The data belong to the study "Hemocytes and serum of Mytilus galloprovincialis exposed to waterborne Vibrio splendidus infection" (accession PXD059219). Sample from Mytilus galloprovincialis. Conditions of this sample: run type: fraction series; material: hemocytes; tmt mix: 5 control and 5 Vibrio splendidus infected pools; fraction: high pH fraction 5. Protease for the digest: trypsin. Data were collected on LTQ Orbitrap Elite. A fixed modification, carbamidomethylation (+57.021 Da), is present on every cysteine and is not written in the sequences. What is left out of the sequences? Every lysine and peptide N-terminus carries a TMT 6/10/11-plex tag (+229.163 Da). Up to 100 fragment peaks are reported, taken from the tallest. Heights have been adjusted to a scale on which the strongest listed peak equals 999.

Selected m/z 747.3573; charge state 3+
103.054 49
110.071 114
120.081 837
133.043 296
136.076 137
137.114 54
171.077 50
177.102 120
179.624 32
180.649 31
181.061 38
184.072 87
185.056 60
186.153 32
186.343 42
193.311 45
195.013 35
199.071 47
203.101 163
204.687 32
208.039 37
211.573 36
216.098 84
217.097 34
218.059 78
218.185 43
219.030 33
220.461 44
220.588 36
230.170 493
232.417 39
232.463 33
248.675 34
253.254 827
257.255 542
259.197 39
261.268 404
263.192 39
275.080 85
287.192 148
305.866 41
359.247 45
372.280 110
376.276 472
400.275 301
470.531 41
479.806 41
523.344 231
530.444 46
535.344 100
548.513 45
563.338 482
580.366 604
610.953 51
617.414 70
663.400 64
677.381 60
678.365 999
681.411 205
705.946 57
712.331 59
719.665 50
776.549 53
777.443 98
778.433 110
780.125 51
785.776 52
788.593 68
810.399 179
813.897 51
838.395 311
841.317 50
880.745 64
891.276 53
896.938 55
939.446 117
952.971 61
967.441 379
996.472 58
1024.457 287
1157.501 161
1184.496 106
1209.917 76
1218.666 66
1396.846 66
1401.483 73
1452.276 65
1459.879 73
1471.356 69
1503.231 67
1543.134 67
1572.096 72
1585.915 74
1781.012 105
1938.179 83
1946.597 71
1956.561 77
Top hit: GLYDCEGCGGFNTGFK, 0.99
Cleavages seen: 12 of 15; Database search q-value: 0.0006; From protein: Phospholipase A2 (MGAL_10B092306A, A0A8B6BLZ3); Location: 252-267; Taxon: Mytilus galloprovincialis; Observed mass: 2239.050 Da; Order not shown by the fragments: G9-N12
Fragment annotation:
120.081  immonium F
133.043  immonium C(cam)
136.076  immonium Y
216.098  internal NT
218.059  internal GC
230.170  intact tag
259.197  a1
275.080  internal GCG
287.192  b1
359.247  y1-NH3
372.280  a2
376.276  y1
400.275  b2
523.344  y2
535.344  a3
563.338  b3
580.366  y3
663.400  y4-H2O
678.365  b4
681.411  y4
777.443  y5-H2O
778.433  y5-NH3
810.399  a5
838.395  b5
939.446  a6
967.441  b6
1024.457  b7
1184.496  b8